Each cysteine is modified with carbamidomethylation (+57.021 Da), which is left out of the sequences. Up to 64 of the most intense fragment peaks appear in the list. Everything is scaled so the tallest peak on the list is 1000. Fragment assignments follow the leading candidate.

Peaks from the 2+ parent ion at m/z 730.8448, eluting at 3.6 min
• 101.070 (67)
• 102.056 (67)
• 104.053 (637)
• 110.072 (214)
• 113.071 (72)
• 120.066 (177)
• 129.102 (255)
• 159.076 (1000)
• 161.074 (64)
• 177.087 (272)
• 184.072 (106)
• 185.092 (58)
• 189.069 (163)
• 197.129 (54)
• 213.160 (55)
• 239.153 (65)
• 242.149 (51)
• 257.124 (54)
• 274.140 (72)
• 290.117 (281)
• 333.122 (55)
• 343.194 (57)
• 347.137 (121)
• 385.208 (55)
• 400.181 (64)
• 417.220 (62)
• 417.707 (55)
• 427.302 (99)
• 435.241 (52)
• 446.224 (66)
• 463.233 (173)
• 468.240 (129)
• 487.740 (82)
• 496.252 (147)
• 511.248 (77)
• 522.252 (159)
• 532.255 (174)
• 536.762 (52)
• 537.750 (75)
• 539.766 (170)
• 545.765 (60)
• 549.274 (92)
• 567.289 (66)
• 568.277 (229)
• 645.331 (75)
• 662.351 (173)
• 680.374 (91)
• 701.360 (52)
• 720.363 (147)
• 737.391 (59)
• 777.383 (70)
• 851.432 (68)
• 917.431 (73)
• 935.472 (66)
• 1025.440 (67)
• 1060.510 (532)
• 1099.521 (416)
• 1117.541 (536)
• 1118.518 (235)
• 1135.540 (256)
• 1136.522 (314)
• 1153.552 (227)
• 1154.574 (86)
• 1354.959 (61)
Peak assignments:
- 120.066: y1 +T
- 177.087: y2 +G
- 242.149: b2 +QL
- 343.194: b3 +T
- 567.289: b5 +HS
- 680.374: b6 +L
- 737.391: b7 +G
- 851.432: b9 +GG
- 1153.552: b13
- 102.056: y1-H2O
- 159.076: y2-H2O
- 290.117: y3-H2O
- 347.137: y4-H2O
- 463.233: b4-NH3
- 549.274: b5-H2O
- 662.351: b6-H2O
- 720.363: b7-NH3
- 777.383: b8-NH3
- 417.220: b9-H2O(2+)
- 417.707: b9-NH3(2+)
- 935.472: b10-NH3
- 468.240: b10-NH3(2+)
- 496.252: b11-H2O(2+)
- 539.766: b12-H2O(2+)
- 1135.540: b13-H2O
- 1136.522: b13-NH3
- 568.277: b13-H2O(2+)
- 101.070: a1
- 161.074: internal-GM-CO
- 189.069: internal-GM
- 333.122: internal-GSGM
- 104.053: Imm-M
- 110.072: Imm-H
Sequences that fit:
- QLTHSLGGGTGSGMGT	confident
PTMs: none
Formula: C58H97N19O23S
Intensity explained: 60%
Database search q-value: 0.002
Precursor neutral mass: 1459.675 Da
Order taken from the database: Q1-L2, H4-S5, T10-G13

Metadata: Source species: Mus musculus. The sample: extract: 80% acetonitrile supernatant, HLB solid phase extraction, reduced and alkylated peptides. Digestion: none; peptides measured without protease treatment. Measurements were performed with Q Exactive as the instrument.